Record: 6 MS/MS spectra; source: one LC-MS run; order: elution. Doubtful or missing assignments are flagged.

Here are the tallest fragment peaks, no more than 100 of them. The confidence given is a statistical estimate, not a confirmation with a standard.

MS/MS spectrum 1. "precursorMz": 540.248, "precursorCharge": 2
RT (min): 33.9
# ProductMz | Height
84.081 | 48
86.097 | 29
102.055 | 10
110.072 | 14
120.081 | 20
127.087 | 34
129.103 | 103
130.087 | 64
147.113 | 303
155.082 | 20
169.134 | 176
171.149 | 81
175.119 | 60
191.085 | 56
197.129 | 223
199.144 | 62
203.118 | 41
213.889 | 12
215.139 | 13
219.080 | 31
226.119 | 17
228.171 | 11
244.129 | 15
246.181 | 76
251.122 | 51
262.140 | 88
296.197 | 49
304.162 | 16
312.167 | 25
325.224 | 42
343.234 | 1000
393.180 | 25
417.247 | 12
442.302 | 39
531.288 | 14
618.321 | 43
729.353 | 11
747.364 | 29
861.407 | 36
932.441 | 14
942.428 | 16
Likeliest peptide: M[+15.9949]ANESNIER
Confidence: high, 90%
Explained intensity: 13%
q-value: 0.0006
Source protein: Large ribosomal subunit protein uL13 (rplM, Q99S51)
Species: Staphylococcus aureus
Precursor neutral mass: 1078.481 Da
Order taken from the database: none
Assigned peaks:
  86.097 Imm-L/I
  102.055 Imm-E
  155.082 b2-CH4SO+
  175.119 y1+
  191.085 a2+
  219.080 b2+
  304.162 y2+
  417.247 y3+
  531.288 y4+
  618.321 y5+
  729.353 y6-H2O+
  747.364 y6+
  861.407 y7+
  932.441 y8+

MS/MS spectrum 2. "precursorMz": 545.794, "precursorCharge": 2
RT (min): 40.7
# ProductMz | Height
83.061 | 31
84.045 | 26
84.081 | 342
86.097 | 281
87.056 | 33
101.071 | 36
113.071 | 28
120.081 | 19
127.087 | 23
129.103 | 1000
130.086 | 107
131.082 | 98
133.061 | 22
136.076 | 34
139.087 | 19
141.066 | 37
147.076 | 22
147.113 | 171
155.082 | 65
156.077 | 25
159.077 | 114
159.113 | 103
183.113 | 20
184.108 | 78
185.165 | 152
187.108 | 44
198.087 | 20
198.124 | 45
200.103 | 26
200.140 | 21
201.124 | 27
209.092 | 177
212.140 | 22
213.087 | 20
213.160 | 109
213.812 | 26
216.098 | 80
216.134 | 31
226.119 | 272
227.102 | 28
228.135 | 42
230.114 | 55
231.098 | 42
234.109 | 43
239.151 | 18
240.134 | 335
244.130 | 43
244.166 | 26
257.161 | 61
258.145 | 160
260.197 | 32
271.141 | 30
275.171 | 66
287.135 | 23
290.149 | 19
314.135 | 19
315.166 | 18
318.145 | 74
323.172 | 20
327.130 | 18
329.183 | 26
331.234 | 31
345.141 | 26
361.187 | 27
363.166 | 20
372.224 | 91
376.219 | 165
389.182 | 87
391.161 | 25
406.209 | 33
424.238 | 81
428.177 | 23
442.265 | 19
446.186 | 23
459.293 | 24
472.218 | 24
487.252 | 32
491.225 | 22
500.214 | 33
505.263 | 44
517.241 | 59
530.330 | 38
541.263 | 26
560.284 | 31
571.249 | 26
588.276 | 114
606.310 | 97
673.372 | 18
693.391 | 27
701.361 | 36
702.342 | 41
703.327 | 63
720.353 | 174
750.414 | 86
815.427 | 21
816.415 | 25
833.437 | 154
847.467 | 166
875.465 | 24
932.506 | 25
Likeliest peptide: DKPGYAQAIK
Confidence: high, 90%
Explained intensity: 46%
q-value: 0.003
Source protein: Phosphopentomutase (deoB, P63925)
Species: Staphylococcus aureus
Precursor neutral mass: 1089.573 Da
Order taken from the database: D1-K2
Assigned peaks:
  84.045 Imm-Q-NH3
  84.081 Imm-K-NH3
  86.097 Imm-L/I
  101.071 Imm-Q
  129.103 y1-H2O+
  130.086 y1-NH3+
  136.076 Imm-Y
  147.113 y1+
  216.134 a2+
  226.119 b2-H2O+
  227.102 b2-NH3+
  244.130 b2+
  260.197 y2+
  271.141 internal AQA
  318.145 internal PGY
  323.172 b3-H2O+
  331.234 y3+
  363.166 internal YAQ
  389.182 internal PGYA
  424.238 y8++
  442.265 y4-NH3+
  459.293 y4+
  517.241 internal PGYAQ
  530.330 y5+
  588.276 internal PGYAQA
  693.391 y6+
  750.414 y7+
  847.467 y8+

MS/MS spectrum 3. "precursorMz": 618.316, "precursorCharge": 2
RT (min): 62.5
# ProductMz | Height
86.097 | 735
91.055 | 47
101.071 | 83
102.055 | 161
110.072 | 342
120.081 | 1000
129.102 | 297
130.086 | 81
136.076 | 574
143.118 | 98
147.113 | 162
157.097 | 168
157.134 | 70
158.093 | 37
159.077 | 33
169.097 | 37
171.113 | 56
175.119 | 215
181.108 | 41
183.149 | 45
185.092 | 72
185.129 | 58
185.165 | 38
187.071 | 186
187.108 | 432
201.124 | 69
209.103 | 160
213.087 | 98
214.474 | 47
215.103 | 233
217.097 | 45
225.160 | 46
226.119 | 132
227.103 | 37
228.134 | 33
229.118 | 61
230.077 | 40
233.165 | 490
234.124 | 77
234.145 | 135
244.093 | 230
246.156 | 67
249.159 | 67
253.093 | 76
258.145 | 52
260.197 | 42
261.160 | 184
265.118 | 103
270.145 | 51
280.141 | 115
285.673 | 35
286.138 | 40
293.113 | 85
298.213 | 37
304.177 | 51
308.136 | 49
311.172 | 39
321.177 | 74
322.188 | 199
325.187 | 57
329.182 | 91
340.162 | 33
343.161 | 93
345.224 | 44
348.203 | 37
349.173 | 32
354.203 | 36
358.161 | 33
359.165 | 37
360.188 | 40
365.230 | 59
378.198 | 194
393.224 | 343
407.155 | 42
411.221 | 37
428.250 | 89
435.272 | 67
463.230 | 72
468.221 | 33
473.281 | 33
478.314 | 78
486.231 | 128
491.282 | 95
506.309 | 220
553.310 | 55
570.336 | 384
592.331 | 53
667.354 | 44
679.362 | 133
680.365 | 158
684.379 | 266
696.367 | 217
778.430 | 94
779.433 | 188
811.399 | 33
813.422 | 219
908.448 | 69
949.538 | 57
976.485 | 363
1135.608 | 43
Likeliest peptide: DVLPDPIHN[+0.9840]SK
Confidence: high, 95%
Explained intensity: 24%
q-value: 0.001
Source protein: Small ribosomal subunit protein uS7 (rpsG, P66615)
Species: Staphylococcus aureus
Precursor neutral mass: 1234.617 Da
Order taken from the database: D1-V2, P6-I7
Assigned peaks:
  86.097 Imm-L/I
  110.072 Imm-H
  129.102 y1-H2O+
  130.086 y1-NH3+
  147.113 y1+
  187.108 a2+
  215.103 b2+
  234.145 y2+
  348.203 internal PIH
  349.173 y3+
  463.230 internal DPIH
  468.221 y4-H2O+
  486.231 y4+
  696.367 y6+
  811.399 y7+
  908.448 y8+

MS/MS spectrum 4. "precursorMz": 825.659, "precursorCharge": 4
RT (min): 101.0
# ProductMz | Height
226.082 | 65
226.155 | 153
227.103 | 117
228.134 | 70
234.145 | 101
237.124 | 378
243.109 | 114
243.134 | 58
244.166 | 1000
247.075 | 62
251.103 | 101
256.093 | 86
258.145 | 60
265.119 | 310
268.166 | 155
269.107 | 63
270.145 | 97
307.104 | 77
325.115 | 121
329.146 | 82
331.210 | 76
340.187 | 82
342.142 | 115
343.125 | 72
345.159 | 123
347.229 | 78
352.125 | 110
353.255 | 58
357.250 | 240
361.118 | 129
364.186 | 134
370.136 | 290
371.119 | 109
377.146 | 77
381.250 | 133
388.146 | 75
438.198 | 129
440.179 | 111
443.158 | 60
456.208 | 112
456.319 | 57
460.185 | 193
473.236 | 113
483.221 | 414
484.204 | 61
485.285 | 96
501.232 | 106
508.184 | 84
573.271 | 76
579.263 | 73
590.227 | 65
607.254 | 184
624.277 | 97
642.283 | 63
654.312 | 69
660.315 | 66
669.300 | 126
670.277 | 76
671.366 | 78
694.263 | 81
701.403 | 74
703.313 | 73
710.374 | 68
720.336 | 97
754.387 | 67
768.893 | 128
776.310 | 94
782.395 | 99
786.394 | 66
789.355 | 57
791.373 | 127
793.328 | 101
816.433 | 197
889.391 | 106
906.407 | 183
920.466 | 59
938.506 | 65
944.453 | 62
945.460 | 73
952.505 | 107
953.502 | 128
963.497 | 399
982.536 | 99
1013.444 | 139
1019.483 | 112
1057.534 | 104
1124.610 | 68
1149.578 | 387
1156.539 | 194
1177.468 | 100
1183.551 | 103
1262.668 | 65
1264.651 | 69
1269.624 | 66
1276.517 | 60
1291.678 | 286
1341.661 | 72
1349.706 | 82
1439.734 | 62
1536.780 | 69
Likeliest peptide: SYQNVDMIFGTHNIHHLPEILEEAYLSK selected as M+1
Confidence: very low, 35%
Competing matches: SYQN[+0.9840]VDMIFGTHNIHHLPEILEEAYLSK, very low, 20%; SYQ[+0.9840]NVDMIFGTHNIHHLPEILEEAYLSK, very low, 5%
The 1 Da shift has two readings: isotope or deamidation.
Precursor neutral mass: 3298.607 Da (M+1 peak)
Assigned peaks (first sequence):
  234.145 y2+
  251.103 b2+
  347.229 y3+
  710.374 y6+
  952.505 y8+
  953.502 y16++
  1291.678 y11+

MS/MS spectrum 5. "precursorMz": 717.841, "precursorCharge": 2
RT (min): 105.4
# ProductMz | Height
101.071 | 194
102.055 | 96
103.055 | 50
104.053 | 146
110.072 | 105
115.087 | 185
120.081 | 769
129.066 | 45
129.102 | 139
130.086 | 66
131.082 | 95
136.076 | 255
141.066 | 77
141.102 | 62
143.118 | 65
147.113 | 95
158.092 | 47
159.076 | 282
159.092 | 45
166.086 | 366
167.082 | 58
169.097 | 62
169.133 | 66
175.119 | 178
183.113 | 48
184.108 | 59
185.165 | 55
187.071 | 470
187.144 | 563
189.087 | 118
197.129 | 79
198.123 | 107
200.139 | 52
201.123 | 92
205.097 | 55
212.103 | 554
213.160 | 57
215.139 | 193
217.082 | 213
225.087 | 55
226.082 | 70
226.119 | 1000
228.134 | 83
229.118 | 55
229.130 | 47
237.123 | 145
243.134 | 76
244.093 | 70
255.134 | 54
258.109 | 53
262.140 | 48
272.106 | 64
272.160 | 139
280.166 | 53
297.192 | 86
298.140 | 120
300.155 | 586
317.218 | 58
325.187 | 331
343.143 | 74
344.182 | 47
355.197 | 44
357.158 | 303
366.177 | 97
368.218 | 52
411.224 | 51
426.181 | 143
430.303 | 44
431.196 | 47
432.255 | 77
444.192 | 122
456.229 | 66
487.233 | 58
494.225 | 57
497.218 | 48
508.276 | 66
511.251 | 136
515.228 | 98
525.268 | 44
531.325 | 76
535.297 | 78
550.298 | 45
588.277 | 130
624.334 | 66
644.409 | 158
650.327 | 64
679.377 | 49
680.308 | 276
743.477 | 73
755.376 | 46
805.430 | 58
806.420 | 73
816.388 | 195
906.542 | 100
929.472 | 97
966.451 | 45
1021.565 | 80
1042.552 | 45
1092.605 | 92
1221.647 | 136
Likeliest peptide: GEIMPNIPQMSAF
Confidence: very high, 99%
Explained intensity: 35%
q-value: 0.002
Source protein: Maltose/maltodextrin-binding periplasmic protein (malE, P0AEX9)
Species: Escherichia coli
Precursor neutral mass: 1433.667 Da
Order taken from the database: G1-E2, P5-I7, P8-S11
Assigned peaks:
  101.071 Imm-Q
  102.055 Imm-E
  104.053 Imm-M
  120.081 Imm-F
  159.076 a2+
  166.086 y1+
  187.071 b2+
  237.123 y2+
  272.160 a3+
  300.155 b3+
  325.187 internal PNI
  343.143 internal MPN
  357.158 internal PQM
  431.196 b4+
  444.192 internal PQMS
  456.229 internal IMPN
  515.228 internal PQMSA
  550.298 internal PNIPQ
  680.308 y6+
  755.376 b7+

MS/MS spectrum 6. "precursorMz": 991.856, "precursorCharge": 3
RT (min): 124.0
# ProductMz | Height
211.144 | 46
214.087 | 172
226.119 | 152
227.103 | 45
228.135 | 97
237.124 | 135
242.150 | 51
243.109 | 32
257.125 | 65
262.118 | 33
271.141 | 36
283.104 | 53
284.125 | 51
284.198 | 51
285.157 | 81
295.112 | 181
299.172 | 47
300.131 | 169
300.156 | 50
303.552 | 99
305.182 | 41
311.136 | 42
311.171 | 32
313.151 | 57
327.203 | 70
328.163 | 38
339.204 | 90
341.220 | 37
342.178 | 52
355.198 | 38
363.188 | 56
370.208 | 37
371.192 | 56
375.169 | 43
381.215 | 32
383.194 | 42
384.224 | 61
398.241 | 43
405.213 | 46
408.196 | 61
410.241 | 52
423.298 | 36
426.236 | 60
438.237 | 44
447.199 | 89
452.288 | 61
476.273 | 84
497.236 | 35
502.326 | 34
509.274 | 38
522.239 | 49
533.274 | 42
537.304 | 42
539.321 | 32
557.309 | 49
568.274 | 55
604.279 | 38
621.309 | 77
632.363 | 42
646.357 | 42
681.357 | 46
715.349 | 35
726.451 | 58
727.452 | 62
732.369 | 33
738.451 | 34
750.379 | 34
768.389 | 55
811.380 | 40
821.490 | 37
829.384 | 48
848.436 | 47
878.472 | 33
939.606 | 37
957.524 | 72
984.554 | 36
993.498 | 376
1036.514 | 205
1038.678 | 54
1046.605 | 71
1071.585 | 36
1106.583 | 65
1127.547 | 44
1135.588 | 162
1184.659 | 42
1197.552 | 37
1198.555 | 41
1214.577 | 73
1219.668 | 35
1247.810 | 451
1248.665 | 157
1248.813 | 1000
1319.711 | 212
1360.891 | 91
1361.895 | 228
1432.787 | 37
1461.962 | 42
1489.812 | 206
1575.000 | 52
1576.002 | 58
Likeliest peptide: GNQFPEGVNALSPQIIIGAQYIQAAGVAF
Confidence: low, 60%
Precursor neutral mass: 2972.546 Da
Assigned peaks:
  237.124 y2+
  283.104 b3-NH3+
  300.131 b3+
  447.199 b4+
  811.380 b8-H2O+
  829.384 b8+
  1127.547 b11+
  1197.552 b12-NH3+
  1198.555 b12-NH3+ 13C
  1214.577 b12+

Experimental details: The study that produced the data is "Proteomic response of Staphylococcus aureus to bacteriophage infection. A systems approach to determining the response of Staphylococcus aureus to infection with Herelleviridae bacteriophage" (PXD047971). The sample originates from Staphylococcus aureus. The sample: strain: SA191REV (sequence type 239); material: cells; medium: LB. Digestion of the proteins employed trypsin. Mass spectrometer used: Q Exactive HF.